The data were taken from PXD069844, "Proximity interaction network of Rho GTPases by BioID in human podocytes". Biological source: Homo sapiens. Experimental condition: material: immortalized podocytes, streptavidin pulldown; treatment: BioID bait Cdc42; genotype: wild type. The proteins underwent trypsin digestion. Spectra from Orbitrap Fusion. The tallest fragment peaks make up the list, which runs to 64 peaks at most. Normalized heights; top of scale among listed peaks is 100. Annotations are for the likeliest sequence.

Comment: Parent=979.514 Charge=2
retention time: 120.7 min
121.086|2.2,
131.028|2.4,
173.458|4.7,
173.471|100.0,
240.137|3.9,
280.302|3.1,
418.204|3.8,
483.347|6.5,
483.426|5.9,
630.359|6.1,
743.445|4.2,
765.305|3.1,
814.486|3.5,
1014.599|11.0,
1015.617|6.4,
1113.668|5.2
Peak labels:
418.204,y3
630.359,y5
743.445,y6
814.486,y7
1014.599,y9
1113.668,y10
240.137,b3-H2O
Sequences that fit:
1. GSLQEDSQVTVAIVLENR, 0.90
Formula: C82H140N24O31 | Theoretical neutral mass: 1957.0116 Da | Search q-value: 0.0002 | Species: Homo sapiens | Order taken from the database: G1-Q8, T10-V11, V14-L15, E16-R18